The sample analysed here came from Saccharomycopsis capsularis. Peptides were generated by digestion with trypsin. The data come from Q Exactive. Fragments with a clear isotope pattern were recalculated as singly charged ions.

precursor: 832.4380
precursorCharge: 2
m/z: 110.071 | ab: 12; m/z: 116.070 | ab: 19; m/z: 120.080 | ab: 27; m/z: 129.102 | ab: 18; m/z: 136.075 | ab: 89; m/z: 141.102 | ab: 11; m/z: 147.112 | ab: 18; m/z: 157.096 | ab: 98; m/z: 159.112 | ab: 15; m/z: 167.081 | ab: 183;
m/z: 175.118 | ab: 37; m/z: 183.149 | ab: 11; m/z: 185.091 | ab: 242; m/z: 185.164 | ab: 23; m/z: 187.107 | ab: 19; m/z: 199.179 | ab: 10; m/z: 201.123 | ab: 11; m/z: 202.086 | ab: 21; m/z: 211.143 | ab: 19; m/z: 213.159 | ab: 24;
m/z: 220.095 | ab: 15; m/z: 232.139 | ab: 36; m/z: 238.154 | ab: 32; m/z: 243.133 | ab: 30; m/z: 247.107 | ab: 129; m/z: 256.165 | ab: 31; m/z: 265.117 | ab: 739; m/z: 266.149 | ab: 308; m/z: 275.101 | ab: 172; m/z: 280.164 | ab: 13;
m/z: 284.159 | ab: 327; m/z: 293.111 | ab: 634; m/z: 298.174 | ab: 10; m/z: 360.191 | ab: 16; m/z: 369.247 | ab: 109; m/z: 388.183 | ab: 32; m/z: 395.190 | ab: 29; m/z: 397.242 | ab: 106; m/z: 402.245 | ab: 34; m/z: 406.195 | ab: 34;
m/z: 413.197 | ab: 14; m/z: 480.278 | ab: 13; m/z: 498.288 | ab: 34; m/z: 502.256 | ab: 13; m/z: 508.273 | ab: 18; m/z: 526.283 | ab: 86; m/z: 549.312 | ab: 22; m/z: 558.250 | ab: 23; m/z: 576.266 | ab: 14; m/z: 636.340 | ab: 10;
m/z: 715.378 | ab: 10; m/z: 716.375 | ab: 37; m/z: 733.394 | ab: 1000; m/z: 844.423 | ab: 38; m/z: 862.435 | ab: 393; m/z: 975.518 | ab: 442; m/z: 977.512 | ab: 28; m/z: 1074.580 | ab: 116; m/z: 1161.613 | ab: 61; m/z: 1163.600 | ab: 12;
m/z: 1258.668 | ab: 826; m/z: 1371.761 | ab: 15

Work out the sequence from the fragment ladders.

The precursor m/z of 832.4380 at charge 2+ translates to a neutral mass of 1662.861 Da.

y ladder from the C-terminus, baseline water + proton = 19.018:
y1 175.118: +156.100 = R
y2 232.139: +57.021 = G
y4 402.245: +170.106 = a gap that may be A + V, or G + L/I (this step gives no order)
y5 549.312: +147.067 = F
y6 636.340: +87.028 = S
y7 733.394: +97.054 = P
y8 862.435: +129.041 = E
y9 975.518: +113.083 = L/I
y10 1074.580: +99.062 = V
y11 1161.613: +87.033 = S
y12 1258.668: +97.055 = P
y13 1371.761: +113.093 = L/I
Intact peptide (MH+) less the final y ion: 292.11 = a gap that may be E + Y (this step gives no order)

Starting from a proton (1.007), the b series reads from the N-terminus:
b2 293.111: +292.104 = a gap that may be E + Y (this step gives no order)
b3 406.195: +113.084 = L/I

Reading, N- to C-terminus: <gap 292.104>LPSVLEPSF<gap 170.106>GR (unresolved stretches are given as masses). L stands for leucine or isoleucine, which have the same mass.

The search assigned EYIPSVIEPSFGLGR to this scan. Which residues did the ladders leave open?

- EY: calculated 292.106, observed 292.104
- GL: calculated 170.106, observed 170.106
Whole peptide: calculated 1662.862 Da, measured 1662.861.

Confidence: very high
Ions assigned: [(120.080, "imm(F)"), (136.075, "imm(Y)"), (157.096, "internal PS-CO"), (159.112, "internal SV-CO"), (167.081, "internal PS-H2O"), (175.118, "y(1)"), (183.149, "internal IP-CO"), (185.091, "internal PS"), (185.164, "internal VI-CO"), (187.107, "internal SV"), (211.143, "internal IP"), (213.159, "internal VI"), (232.139, "y(2)"), (243.133, "internal IE"), (265.117, "a(2)"), (266.149, "internal PSV-H2O"), (275.101, "b(2)-H2O"), (280.164, "internal IPS-H2O"), (284.159, "internal PSV"), (293.111, "b(2)"), (298.174, "internal IPS"), (388.183, "b(3)-H2O"), (397.242, "internal IPSV"), (402.245, "y(4)"), (406.195, "b(3)"), (526.283, "internal PSVIE"), (549.312, "y(5)"), (636.340, "y(6)"), (715.378, "y(7)-H2O"), (716.375, "y(7)-NH3"), (733.394, "y(7)"), (844.423, "y(8)-H2O"), (862.435, "y(8)"), (975.518, "y(9)"), (1074.580, "y(10)"), (1161.613, "y(11)"), (1258.668, "y(12)"), (1371.761, "y(13)")]